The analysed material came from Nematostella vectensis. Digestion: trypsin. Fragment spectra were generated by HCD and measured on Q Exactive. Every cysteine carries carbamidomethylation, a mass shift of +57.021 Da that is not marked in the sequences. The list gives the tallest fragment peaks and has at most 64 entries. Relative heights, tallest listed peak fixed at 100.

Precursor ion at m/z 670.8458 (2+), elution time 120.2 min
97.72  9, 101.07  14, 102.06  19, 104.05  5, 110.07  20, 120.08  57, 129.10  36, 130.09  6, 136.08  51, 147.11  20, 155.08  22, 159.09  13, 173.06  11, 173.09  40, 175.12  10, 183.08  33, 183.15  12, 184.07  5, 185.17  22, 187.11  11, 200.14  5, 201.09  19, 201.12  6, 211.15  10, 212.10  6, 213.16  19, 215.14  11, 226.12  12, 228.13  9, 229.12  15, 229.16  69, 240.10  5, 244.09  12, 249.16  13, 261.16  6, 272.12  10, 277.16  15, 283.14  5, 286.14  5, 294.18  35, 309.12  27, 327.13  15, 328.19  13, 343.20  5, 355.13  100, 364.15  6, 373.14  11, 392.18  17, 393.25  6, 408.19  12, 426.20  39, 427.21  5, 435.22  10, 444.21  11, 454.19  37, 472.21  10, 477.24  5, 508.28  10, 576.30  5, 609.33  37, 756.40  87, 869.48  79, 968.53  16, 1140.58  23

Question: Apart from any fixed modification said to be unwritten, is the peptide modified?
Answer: None to report.

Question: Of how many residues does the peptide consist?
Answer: 12 residues long.

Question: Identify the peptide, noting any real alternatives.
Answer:
1) EAGDVLFTDVFK: 99%

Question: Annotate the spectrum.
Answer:
a1	102.06
F immonium	120.08
y1-H2O	129.10
y1-NH3	130.09
y1	147.11
int GD	173.06
a2	173.09
b2-H2O	183.08
int VL-CO	185.17
b2	201.09
int VL	213.16
b3-H2O	240.10
int AGD	244.09
int LF	261.16
int GDV	272.12
y2-NH3	277.16
y2	294.18
int DVL	328.19
b4-H2O	355.13
int FTD	364.15
b4	373.14
y3	393.25
a5	444.21
b5-H2O	454.19
b5	472.21
int LFTD	477.24
y4	508.28
y5	609.33
y6	756.40
y7	869.48

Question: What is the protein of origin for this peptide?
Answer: RRM domain-containing protein (NEMVEDRAFT_v1g202761, A7RVI6), residues 118 to 129.

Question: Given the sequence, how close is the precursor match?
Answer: Error +8.2 ppm vs. calculated m/z 670.8403.

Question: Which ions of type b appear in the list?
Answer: b2, b4 and b5.